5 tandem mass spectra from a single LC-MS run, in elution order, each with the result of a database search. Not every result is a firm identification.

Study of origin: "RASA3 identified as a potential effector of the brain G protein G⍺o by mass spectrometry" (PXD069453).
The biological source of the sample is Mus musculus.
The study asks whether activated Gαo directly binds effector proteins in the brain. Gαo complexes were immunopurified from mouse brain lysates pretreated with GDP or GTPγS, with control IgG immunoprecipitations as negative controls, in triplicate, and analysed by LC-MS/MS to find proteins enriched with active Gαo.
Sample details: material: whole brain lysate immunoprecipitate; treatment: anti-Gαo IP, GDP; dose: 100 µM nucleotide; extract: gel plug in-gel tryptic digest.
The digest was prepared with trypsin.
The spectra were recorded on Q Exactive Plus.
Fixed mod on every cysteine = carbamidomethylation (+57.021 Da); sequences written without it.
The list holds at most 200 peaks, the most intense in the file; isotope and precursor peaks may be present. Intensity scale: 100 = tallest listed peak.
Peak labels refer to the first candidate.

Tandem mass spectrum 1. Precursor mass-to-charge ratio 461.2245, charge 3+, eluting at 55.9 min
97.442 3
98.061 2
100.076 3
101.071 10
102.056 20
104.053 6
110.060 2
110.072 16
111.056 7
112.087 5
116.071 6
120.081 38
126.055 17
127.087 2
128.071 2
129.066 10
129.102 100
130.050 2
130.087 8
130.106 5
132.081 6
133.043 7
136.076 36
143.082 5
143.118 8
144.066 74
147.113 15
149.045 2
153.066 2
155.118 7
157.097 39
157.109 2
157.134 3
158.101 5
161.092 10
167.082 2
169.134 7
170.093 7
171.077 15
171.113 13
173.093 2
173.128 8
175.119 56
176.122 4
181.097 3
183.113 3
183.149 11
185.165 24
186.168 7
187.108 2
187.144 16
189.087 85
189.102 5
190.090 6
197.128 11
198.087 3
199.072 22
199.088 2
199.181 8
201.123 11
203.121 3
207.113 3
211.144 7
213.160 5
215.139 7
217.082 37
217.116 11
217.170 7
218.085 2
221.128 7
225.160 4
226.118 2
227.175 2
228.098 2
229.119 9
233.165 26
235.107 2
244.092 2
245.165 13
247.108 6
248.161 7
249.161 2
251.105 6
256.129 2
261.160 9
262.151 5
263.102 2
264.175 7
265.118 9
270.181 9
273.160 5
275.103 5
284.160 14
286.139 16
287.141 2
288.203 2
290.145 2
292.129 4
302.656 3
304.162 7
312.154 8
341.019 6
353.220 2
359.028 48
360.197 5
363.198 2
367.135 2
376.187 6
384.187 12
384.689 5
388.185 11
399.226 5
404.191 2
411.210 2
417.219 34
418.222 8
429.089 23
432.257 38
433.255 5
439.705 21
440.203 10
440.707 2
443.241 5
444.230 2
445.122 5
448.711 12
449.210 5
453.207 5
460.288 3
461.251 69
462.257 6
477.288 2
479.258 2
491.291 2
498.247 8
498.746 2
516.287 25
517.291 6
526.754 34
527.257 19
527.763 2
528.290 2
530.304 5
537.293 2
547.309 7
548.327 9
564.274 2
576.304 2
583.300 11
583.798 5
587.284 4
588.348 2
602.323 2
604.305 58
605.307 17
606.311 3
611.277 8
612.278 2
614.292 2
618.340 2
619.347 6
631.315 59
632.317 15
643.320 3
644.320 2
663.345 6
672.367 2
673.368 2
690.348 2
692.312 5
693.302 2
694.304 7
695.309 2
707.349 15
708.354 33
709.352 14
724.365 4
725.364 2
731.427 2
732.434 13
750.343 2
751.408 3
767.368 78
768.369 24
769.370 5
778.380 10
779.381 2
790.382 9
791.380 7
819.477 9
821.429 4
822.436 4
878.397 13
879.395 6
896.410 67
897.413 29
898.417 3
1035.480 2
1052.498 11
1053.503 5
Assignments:
y1 175.12
y2 304.16
y3 432.26
y5 604.31
y5 2+ 302.66
y6 767.37
y6 2+ 384.19
y7 896.41
y7 2+ 448.71
y8 2+ 498.25
y9 1052.50
y9 2+ 526.75
y10 2+ 583.30
b2 217.08
y1-H2O 157.11
y5-NH3 587.28
y6-NH3 750.34
y7-H2O 878.40
y7-H2O 2+ 439.71
y9-NH3 1035.48
b2-H2O 199.07
b3-H2O 312.15
a2 189.09
LGV internal 270.18
GVE internal 286.14
LGVE internal 399.23
imm. E 102.06
imm. R-NH3 112.09
imm. Y 136.08
y1 isotope 176.12
a2 isotope 190.09
b2 isotope 218.09
GVE internal isotope 287.14
y6 2+ isotope 384.69
y7-H2O 2+ isotope 440.20
y7-H2O 2+ 2nd isotope 440.71
y7 2+ isotope 449.21
y8 2+ isotope 498.75
y9 2+ isotope 527.26
y9 2+ 2nd isotope 527.76
y10 2+ isotope 583.80
y5 isotope 605.31
y5 2nd isotope 606.31
y6 isotope 768.37
y6 2nd isotope 769.37
y7-H2O isotope 879.40
y7 isotope 897.41
y7 2nd isotope 898.42
y9 isotope 1053.50
Leading candidate: DTLGVEYGDKER
Probability: 99%
Next best: none found

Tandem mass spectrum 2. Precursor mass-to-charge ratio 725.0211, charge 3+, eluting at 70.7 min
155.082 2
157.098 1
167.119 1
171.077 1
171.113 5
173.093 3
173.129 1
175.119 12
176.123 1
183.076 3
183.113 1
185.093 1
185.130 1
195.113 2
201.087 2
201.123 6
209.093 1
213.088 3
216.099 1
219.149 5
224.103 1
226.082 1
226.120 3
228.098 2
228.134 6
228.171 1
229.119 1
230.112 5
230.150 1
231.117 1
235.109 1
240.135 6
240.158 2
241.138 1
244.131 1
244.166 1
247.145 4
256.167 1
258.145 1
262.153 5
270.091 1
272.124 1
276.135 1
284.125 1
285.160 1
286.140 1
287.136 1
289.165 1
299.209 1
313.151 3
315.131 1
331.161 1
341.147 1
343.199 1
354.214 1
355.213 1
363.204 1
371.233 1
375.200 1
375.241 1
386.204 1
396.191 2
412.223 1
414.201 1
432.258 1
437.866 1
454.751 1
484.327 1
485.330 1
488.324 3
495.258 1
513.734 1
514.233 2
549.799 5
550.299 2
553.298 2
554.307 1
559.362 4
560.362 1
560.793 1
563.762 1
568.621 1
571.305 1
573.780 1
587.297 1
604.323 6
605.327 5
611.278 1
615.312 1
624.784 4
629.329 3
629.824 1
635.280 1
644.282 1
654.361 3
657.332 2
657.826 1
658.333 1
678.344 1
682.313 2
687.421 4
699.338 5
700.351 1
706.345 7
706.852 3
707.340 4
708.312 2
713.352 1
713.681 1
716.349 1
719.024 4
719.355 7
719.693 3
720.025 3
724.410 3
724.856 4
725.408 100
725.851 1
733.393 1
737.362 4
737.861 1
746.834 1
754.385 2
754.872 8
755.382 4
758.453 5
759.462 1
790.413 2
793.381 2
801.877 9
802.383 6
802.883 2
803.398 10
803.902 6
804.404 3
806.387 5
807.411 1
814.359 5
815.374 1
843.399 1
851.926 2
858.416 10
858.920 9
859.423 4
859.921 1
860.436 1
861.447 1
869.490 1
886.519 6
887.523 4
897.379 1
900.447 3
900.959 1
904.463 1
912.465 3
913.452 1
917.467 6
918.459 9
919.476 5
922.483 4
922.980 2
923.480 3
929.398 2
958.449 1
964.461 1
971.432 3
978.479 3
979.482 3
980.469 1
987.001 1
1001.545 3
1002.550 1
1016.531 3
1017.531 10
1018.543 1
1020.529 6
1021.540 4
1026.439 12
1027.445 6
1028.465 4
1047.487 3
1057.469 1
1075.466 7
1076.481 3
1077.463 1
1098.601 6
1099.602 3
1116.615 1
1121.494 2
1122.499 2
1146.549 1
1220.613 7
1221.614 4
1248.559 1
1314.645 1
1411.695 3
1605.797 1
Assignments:
y1 175.12
y2 262.15
y3 375.24
y4 488.32
y5 559.36
y6 687.42
y7 758.45
y8 886.52
y9 1001.55
y10 1098.60
y10 2+ 549.80
y13 2+ 737.36
y14 2+ 801.88
y15 2+ 858.42
y16 2+ 922.48
y17 2+ 987.00
y17 3+ 658.33
b2 201.09
b5 571.31
b6 700.35
b9 1075.47
b11 2+ 644.28
b12 2+ 708.31
y8-NH3 869.49
y14-NH3 2+ 793.38
y16-H2O 2+ 913.45
y17-NH3 2+ 978.48
b2-H2O 183.08
b5-H2O 553.30
b9-H2O 1057.47
b11-H2O 2+ 635.28
a2 173.09
p-H2O 3+ 719.02
p-NH3 3+ 719.36
DQA internal 315.13
PDQ internal 341.15
EKL internal 371.23
y1 isotope 176.12
y10 2+ isotope 550.30
y5 isotope 560.36
p-NH3 3+ isotope 719.69
p-NH3 3+ 2nd isotope 720.03
y13 2+ isotope 737.86
y7 isotope 759.46
y14 2+ isotope 802.38
y14 2+ 2nd isotope 802.88
y15 2+ isotope 858.92
y15 2+ 2nd isotope 859.42
y15 2+ 3rd isotope 859.92
y8 isotope 887.52
y16 2+ isotope 922.98
y16 2+ 2nd isotope 923.48
y9 isotope 1002.55
y10 isotope 1099.60
Leading candidate: EAEKLESEHPDQAQAILSR with a sodium ion in place of a proton (+21.982 Da); the site is not settled
Probability: 90%
Next best: none found

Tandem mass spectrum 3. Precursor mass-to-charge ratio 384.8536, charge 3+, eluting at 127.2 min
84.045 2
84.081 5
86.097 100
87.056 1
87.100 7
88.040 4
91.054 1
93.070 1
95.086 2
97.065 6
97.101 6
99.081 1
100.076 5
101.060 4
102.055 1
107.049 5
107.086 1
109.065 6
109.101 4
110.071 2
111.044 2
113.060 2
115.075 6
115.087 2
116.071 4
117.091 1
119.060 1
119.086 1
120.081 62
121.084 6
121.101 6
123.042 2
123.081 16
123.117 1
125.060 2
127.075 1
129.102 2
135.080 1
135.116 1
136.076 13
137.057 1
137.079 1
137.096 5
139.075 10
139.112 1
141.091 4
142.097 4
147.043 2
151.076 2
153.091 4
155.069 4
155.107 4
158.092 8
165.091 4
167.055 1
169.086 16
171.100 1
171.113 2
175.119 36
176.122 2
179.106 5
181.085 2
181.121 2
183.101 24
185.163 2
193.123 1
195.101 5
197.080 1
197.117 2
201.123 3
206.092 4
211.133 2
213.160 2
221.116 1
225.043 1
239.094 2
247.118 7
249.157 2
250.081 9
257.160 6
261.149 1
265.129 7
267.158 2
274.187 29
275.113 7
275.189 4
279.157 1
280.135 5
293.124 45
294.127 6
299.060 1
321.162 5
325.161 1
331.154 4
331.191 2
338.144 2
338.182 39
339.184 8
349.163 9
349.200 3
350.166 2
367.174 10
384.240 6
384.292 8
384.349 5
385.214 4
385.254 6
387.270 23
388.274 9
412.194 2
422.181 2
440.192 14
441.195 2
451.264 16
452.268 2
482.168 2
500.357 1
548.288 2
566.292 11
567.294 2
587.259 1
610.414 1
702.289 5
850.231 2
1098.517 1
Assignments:
y1 175.12
y2 338.18
y3 451.26
y4 566.29
b2 293.12
b3 440.19
b4 587.26
b5 702.29
y1-NH3 158.09
b2-H2O 275.11
b3-H2O 422.18
a2 265.13
a3 412.19
imm. E-H2O 84.05
imm. L/I 86.10
imm. D 88.04
imm. E 102.06
imm. H 110.07
imm. F 120.08
imm. Y 136.08
imm. L/I isotope 87.10
imm. F isotope 121.08
imm. Y isotope 137.08
y1 isotope 176.12
b2 isotope 294.13
y2 isotope 339.18
b3 isotope 441.20
y3 isotope 452.27
y4 isotope 567.29
Leading candidate: [+26.0157]-EHFFDLYR
Probability: 75%
Next best: none found

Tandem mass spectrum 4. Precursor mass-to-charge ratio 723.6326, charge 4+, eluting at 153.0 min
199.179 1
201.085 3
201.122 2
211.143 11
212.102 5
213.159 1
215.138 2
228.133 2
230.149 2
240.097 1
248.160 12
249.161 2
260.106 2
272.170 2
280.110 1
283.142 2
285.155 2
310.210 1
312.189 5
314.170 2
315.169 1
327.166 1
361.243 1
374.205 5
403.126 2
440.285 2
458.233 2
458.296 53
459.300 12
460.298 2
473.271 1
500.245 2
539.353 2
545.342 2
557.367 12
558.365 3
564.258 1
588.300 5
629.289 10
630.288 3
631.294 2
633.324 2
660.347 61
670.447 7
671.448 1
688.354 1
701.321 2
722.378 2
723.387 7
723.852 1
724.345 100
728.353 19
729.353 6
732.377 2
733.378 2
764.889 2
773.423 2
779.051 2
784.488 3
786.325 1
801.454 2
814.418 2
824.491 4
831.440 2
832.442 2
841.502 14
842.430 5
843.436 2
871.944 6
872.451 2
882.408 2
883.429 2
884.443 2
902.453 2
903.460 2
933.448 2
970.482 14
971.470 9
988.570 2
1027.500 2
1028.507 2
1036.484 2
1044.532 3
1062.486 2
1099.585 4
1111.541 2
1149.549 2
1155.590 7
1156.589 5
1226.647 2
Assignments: none
Leading candidate: no confident match

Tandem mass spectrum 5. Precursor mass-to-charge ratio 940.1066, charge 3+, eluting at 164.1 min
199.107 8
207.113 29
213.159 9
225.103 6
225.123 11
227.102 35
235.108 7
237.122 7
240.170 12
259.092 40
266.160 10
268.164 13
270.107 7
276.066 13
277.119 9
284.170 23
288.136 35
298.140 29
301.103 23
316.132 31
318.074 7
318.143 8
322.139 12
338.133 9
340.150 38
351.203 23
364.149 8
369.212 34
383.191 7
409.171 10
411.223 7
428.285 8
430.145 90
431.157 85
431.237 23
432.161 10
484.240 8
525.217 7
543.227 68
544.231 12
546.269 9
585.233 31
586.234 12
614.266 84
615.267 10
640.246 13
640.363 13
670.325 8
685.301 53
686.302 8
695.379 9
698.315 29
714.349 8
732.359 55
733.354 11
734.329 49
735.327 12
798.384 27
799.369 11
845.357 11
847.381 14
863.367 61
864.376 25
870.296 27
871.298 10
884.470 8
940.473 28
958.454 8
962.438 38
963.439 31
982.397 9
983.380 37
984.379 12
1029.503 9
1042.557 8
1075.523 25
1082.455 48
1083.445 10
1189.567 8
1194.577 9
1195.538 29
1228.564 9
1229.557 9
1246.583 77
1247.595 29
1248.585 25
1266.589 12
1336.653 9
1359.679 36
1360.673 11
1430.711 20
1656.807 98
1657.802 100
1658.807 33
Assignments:
y2 284.17
y3 431.24
y4 546.27
y6 734.33
y7 863.37
y8 962.44
y9 1075.52
y10 1189.57
y11 1246.58
y12 1359.68
y13 1430.71
y15 1656.81
y22 2+ 1194.58
b2 316.13
b3 431.16
b5 585.23
b6 698.32
b7 799.37
y2-H2O 266.16
y7-H2O 845.36
y11-H2O 1228.56
y11-NH3 1229.56
y17-NH3 2+ 958.45
a2 288.14
a6 670.33
PGL internal 268.16
DPG internal 270.11
PEA internal 298.14
SFE internal 364.15
PGLT internal 369.21
DPGL internal 383.19
PEAL internal 411.22
b3 isotope 432.16
b5 isotope 586.23
y6 isotope 735.33
y7 isotope 864.38
y8 isotope 963.44
y11 isotope 1247.60
y12 isotope 1360.67
y15 isotope 1657.80
y15 2nd isotope 1658.81
Leading candidate: [+42.0106]-ICDPGLTSFEPEALGNLVEGMDFHK
Probability: 90%
Next best: none found